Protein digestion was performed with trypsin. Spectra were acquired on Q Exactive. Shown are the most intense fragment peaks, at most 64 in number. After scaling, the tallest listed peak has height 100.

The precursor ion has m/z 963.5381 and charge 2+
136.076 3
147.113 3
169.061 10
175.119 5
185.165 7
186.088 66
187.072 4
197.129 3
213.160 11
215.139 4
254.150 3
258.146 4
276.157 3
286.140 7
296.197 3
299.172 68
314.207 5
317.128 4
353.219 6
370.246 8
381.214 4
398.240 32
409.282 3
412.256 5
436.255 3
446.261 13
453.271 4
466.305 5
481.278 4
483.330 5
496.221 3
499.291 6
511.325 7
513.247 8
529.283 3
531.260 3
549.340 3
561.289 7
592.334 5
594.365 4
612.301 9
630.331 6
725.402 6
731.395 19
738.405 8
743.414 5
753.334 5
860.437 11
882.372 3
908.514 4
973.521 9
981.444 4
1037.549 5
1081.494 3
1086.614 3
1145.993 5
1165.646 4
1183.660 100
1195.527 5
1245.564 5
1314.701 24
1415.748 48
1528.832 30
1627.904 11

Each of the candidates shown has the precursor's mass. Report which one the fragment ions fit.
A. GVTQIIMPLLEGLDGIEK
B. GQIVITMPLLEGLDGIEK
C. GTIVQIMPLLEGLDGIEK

B.

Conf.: near certain
Marked peaks: 147.113: y1; 169.061: b2-17; 185.165: int IV-28; 186.088: b2; 187.072: int EG; 197.129: int IT-18; 213.160: int IV; 215.139: int IT; 258.146: y2-18; 276.157: y2; 286.140: int GLD; 296.197: int VIT-18; 299.172: b3; 314.207: int VIT; 370.246: a4; 381.214: b4-17; 398.240: b4; 446.261: y4; 453.271: int PLLE; 483.330: a5; 511.325: b5; 561.289: y5; 592.334: y11^2; 594.365: b6-18; 725.402: b7-18; 731.395: y7; 743.414: b7; 860.437: y8; 973.521: y9; 1086.614: y10; 1165.646: y11-18; 1183.660: y11; 1314.701: y12; 1415.748: y13; 1528.832: y14; 1627.904: y15